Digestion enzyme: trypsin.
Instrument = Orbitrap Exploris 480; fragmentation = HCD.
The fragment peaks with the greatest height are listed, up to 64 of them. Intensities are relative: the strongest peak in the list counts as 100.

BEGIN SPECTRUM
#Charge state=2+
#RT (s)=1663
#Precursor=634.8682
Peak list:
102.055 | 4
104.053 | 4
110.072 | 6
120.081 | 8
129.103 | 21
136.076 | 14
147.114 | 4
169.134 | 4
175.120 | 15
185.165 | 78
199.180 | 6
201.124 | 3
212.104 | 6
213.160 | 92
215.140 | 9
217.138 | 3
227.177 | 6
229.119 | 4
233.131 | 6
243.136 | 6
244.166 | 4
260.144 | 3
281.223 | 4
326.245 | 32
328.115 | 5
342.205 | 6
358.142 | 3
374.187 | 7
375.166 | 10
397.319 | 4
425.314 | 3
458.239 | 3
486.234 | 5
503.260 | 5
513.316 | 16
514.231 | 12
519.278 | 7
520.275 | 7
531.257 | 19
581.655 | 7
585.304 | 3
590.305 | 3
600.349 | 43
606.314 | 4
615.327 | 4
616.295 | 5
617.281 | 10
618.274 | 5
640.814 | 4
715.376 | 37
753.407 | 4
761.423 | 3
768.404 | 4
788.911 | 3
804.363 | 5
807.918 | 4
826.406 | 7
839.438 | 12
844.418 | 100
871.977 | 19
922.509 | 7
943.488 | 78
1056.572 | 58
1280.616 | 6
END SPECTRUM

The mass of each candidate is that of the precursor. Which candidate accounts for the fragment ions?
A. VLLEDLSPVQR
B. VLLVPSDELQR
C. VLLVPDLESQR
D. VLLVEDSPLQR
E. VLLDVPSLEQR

VLLVEDSPLQR, option D.

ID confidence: 0.90
Alternative assignments: VLIVEDSPLQR, 0.05
Matched peaks (best match): 844.418 = y7, 213.160 = b2, 185.165 = a2, 943.488 = y8, 1056.572 = y9, 600.349 = y5, 715.376 = y6, 326.245 = b3, 513.316 = y4, 175.120 = y1, 826.406 = y7-H2O, 520.275 = y9-NH3^2, 227.177 = internal-LL, 199.180 = internal-LL-CO, 342.205 = internal-LVE, 102.055 = immonium E, 397.319 = a4, 229.119 = internal-VE, 201.124 = internal-VE-CO, 425.314 = b4